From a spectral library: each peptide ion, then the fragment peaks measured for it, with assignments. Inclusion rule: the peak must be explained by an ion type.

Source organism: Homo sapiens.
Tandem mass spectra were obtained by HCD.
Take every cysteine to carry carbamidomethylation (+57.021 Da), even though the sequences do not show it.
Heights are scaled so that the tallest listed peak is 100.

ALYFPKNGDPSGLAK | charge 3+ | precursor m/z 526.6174
120.081, 18 [imm F]
129.103, 39 [y(1)-H2O]
130.087, 7 [y(1)-NH3]
136.076, 74 [imm Y]
147.113, 11 [y(1)]
157.134, 100 [a(2)]
185.129, 30 [b(2)]
200.139, 2 [y(2)-H2O]
201.124, 1 [y(2)-NH3]
217.134, 3 [internal FP-CO]
218.151, 12 [y(2)]
226.155, 25 [internal PK]
242.114, 3 [internal PSG]
245.128, 3 [internal FP]
249.160, 7 [internal LY-CO]
277.155, 2 [internal LY]
283.144, 38 [internal YF-CO]
286.674, 7 [y(6)++]
311.139, 10 [internal YF]
331.235, 3 [y(3)]
340.199, 5 [internal PKN]
348.193, 8 [b(3)]
355.199, 3 [internal PSGL]
373.223, 1 [internal FPK]
388.258, 4 [y(4)]
415.194, 3 [internal KNGD]
426.234, 3 [internal PSGLA]
475.289, 6 [y(5)]
485.256, 4 [y(10)-NH3++]
493.767, 18 [y(10)++]
512.247, 31 [internal PKNGD]
533.289, 5 [y(11)-H2O++]
533.783, 11 [y(11)-NH3++]
542.294, 93 [y(11)++]
554.330, 3 [y(6)-H2O]
572.341, 70 [y(6)]
607.318, 4 [y(12)-NH3++]
615.829, 23 [y(12)++]
687.367, 2 [y(7)]
697.360, 11 [y(13)++]
744.389, 9 [y(8)]
840.421, 1 [y(9)-H2O]
841.407, 2 [y(9)-NH3]
858.432, 35 [y(9)]
986.525, 7 [y(10)]
1006.496, 2 [b(9)]
1066.563, 1 [y(11)-NH3]
1083.581, 19 [y(11)]
Assignment confidence: 0.99

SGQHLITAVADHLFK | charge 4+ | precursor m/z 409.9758
117.066, 9 [a(2)]
120.081, 100 [imm F]
129.102, 38 [y(1)-H2O]
130.086, 24 [y(1)-NH3]
143.118, 44 [internal AV-CO]
145.060, 19 [b(2)]
145.097, 45 [internal TA-CO]
147.112, 33 [y(1)]
171.112, 10 [internal AV]
173.092, 35 [internal TA]
223.155, 6 [internal HL-CO]
251.150, 28 [internal HL]
272.665, 8 [y(4)++]
294.181, 12 [y(2)]
323.146, 5 [internal GQH]
324.129, 19 [internal ADH]
365.696, 23 [y(6)++]
407.265, 9 [y(3)]
415.230, 12 [y(7)++]
436.226, 10 [internal GQHL]
437.214, 24 [internal ADHL]
495.266, 7 [a(5)]
523.260, 35 [b(5)]
544.324, 21 [y(4)]
659.349, 12 [y(5)]
672.349, 6 [b(13)++]
730.385, 75 [y(6)]
829.455, 41 [y(7)]
900.483, 9 [y(8)]
Assignment confidence: 0.99

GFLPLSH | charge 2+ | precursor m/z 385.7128
110.072, 12 [imm H]
120.081, 36 [imm F]
156.077, 53 [y(1)]
177.103, 95 [a(2)]
183.150, 10 [internal LP-CO]
205.098, 56 [b(2)]
211.144, 11 [internal LP]
225.099, 26 [y(2)-H2O]
227.127, 26 [y(4)++]
243.109, 78 [y(2)]
280.165, 2 [internal PLS-H2O]
283.669, 6 [y(5)++]
298.177, 13 [internal PLS]
318.182, 4 [b(3)]
338.183, 3 [y(3)-H2O]
356.193, 15 [y(3)]
411.261, 4 [internal LPLS]
435.235, 11 [y(4)-H2O]
453.246, 100 [y(4)]
548.321, 3 [y(5)-H2O]
566.331, 21 [y(5)]
Assignment confidence: 0.99

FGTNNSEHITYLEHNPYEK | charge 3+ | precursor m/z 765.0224
102.056, 6 [imm E]
110.072, 27 [imm H]
120.081, 100 [imm F]
129.103, 18 [y(1)-H2O]
130.086, 9 [y(1)-NH3]
136.075, 25 [imm Y]
147.113, 15 [y(1)]
159.077, 5 [internal GT]
177.103, 7 [a(2)]
205.098, 21 [b(2)]
258.146, 6 [y(2)-H2O]
276.158, 6 [y(2)]
394.190, 6 [y(6)++]
536.271, 36 [y(4)]
633.298, 4 [y(5)-NH3]
650.318, 19 [y(5)]
759.022, 7 [precursor-H2O+++]
772.381, 6 [y(12)++]
787.375, 16 [y(6)]
880.432, 7 [y(14)++]
898.404, 5 [y(7)-H2O]
916.412, 15 [y(7)]
928.922, 5 [y(15)-NH3++]
937.434, 13 [y(15)++]
994.474, 13 [y(16)++]
1029.500, 8 [y(8)]
1044.979, 6 [y(17)++]
1064.487, 5 [y(18)-H2O++]
1073.492, 14 [y(18)++]
1192.567, 6 [y(9)]
1293.626, 21 [y(10)]
1406.706, 7 [y(11)]
1643.731, 5 [b(14)]
Assignment confidence: 0.99

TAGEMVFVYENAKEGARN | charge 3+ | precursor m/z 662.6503
101.071, 38 [internal AG-CO]
104.053, 8 [imm M]
120.081, 42 [imm F]
129.065, 8 [internal AG]
136.075, 44 [imm Y]
145.097, 100 [a(2)]
173.091, 49 [b(2)]
187.070, 20 [internal GE]
219.149, 9 [internal VF-CO]
230.113, 11 [b(3)]
247.143, 8 [internal VF]
258.106, 6 [internal AGE]
318.111, 18 [internal GEM]
359.157, 7 [b(4)]
576.271, 7 [y(10)++]
674.351, 21 [y(6)]
745.388, 10 [y(7)]
859.428, 44 [y(8)]
971.428, 7 [y(9)-NH3]
988.473, 36 [y(9)]
1151.546, 55 [y(10)]
1250.605, 19 [y(11)]
1397.663, 28 [y(12)]
Assignment confidence: 0.99